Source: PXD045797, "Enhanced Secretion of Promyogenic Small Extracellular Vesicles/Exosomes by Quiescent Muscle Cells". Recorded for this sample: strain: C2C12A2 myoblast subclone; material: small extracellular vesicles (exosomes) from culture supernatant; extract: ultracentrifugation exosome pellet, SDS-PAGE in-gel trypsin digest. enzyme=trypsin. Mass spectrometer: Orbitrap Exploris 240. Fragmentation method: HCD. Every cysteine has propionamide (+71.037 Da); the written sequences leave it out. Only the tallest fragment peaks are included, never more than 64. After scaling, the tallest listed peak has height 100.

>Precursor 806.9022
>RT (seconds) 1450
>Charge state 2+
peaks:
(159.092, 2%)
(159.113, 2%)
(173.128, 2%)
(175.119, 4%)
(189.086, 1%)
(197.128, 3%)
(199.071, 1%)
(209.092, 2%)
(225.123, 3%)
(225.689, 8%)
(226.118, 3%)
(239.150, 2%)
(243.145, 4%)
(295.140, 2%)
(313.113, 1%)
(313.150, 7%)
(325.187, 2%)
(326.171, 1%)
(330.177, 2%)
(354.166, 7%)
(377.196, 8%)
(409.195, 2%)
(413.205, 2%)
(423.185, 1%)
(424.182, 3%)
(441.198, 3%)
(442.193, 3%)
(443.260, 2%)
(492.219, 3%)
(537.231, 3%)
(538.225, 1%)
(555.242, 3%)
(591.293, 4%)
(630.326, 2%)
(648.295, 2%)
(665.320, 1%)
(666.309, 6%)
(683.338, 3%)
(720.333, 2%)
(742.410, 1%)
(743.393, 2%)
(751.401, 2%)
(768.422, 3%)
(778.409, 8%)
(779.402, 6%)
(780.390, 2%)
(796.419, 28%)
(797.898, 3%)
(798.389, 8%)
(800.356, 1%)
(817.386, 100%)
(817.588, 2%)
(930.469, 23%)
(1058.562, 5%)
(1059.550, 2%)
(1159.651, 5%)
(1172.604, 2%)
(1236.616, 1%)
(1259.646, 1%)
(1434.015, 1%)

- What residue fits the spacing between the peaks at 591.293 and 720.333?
  Gap: 129.040 | Match: glutamate (E) | Residue mass: 129.043

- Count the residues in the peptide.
  14 residues.

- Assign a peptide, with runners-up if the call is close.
  - (pyro)-QLESNKIPEVDMAR | almost certain, 99%

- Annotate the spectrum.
  175.119 is y1, 197.128 is a2, 225.123 is b2, 243.145 is NK internal, 326.171 is a3, 330.177 is SNK internal, 354.166 is b3, 377.196 is y3, 409.195 is y7^2, 413.205 is a4, 423.185 is b4-H2O, 441.198 is b4, 443.260 is SNKI internal, 492.219 is y4, 537.231 is b5-H2O, 555.242 is b5, 591.293 is y5, 630.326 is y11^2, 665.320 is b6-H2O, 666.309 is b6-NH3, 683.338 is b6, 720.333 is y6, 768.422 is a7, 778.409 is b7-H2O, 779.402 is b7-NH3, 796.419 is b7, 797.898 is parent-H2O^2, 798.389 is parent-NH3^2, 800.356 is y7-NH3, 817.386 is y7, 930.469 is y8, 1058.562 is y9, 1172.604 is y10, 1236.616 is b11, 1259.646 is y11

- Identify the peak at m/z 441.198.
  m/z 441.198, ion b4, the first 4 residues (QLES), charge 1+.

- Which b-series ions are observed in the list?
  b2, b3, b4, b5, b6, b7 and b11.

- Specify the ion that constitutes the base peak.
  That's y7 at m/z 817.386, in other words the last 7 residues (PEVDMAR), charge 1+.

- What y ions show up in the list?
  y1, y3, y4, y5, y6, y7, y8, y9, y10 and y11.